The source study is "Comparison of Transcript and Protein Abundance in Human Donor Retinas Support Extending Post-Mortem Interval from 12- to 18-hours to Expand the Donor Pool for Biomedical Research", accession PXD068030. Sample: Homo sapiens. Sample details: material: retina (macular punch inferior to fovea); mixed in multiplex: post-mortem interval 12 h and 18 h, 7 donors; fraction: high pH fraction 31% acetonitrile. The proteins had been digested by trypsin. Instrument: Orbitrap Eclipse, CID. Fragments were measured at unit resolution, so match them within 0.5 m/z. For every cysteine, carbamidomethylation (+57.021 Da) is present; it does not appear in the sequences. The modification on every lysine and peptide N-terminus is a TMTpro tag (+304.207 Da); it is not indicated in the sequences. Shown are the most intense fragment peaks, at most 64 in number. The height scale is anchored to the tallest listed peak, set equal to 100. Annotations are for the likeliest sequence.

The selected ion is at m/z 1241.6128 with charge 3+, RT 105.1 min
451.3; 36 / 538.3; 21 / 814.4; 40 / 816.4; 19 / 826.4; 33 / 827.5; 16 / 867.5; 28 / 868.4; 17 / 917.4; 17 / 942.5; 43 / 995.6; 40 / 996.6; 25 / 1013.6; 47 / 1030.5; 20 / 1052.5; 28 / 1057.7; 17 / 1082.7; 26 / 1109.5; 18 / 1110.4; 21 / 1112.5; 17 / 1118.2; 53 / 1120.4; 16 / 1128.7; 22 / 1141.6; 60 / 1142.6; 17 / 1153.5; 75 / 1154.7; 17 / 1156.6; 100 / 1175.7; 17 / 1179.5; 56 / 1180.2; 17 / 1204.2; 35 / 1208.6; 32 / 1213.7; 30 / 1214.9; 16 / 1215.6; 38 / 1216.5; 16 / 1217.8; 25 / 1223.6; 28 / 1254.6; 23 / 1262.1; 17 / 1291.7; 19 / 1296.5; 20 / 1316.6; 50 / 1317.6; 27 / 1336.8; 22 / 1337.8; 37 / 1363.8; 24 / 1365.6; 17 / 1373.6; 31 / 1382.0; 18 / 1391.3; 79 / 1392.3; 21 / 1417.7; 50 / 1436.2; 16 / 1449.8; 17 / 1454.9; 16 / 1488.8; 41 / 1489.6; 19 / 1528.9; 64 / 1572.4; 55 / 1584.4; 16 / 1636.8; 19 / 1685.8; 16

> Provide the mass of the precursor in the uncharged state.
The expression (m/z − 1.00728) × 3 evaluates to 3721.817 Da.

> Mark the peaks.
451.3 y1 | 538.3 y2 | 814.4 y4 | 942.5 y5 | 1013.6 y6 | 1141.6 y7 | 1417.7 y9 | 1488.8 y10 | 1175.7 y18++ | 1204.2 y19++ | 826.4 b4 | 1052.5 b6 | 1215.6 b7 | 1316.6 b8 | 1373.6 b9 | 1685.8 b12 | 1082.7 b16++ | 1118.2 b17++ | 1153.5 b18++ | 1291.7 b20++ | 1391.3 b22++ | 1528.9 b24++ | 1636.8 b26++ | 995.6 y6-H2O | 1584.4 b25-H2O++ | 1254.6 y8 or y20++ | 827.5 b4 isotope | 996.6 y6-H2O isotope | 1142.6 y7 isotope | 1216.5 b7 isotope | 1317.6 b8 isotope | 1489.6 y10 isotope

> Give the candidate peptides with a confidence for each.
TICFPEYTGPNTYEDAAAYIQAQFESK
How sure: 99%
Also possible: none in contention

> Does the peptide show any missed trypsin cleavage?
None present.

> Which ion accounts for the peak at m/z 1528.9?
Peak at m/z 1528.9, assigned b24++: the first 24 residues (TICFPEYTGPNTYEDAAAYIQAQF), charge 2+.